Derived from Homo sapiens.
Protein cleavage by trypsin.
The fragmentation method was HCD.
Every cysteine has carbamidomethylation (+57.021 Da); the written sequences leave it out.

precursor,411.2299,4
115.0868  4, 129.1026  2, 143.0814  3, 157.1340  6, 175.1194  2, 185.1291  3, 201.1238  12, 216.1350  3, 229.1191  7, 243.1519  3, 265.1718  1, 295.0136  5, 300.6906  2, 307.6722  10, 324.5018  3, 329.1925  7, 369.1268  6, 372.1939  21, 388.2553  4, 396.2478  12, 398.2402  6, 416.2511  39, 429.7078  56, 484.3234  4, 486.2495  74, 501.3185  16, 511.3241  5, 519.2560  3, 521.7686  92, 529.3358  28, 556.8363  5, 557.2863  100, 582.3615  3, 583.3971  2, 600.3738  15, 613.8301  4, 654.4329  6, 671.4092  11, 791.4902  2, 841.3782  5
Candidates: {"KSSLLAALDEERPGR": "very strong, 99%"}
Error: +3.6 ppm
Protein: Zinc finger CCCH-type with G patch domain-containing protein (ZGPAT, Q8N5A5)
Location: 59-73
Taxon: Homo sapiens
Neutral mass: 1640.890 Da
Order taken from the database: K1-S2, S3-L4, P13-G14
Assignments: y1 (175.1194), y3 (329.1925), y4(2+) (243.1519), y5(2+) (307.6722), y6(2+) (372.1939), y7(2+) (429.7078), y8(2+) (486.2495), y8(3+) (324.5018), y9(2+) (521.7686), y10(2+) (557.2863), y11(2+) (613.8301), b2 (216.1350), b4 (416.2511), b5 (529.3358), b5(2+) (265.1718), b6 (600.3738), b6(2+) (300.6906), b7 (671.4092), y7-NH3 (841.3782), b3-H2O(2+) (143.0814), b4-H2O (398.2402), b5-H2O (511.3241), b6-H2O (582.3615), a4 (388.2553), int. LA-CO (157.1340), int. LA (185.1291), int. SL (201.1238)
Likely co-fragmented peptide: VEPIHAVVLPR/3 at m/z 410.58, with b2 (229.1191), y4 (484.3234), y5 (583.3971), y6 (654.4329), y7 (791.4902)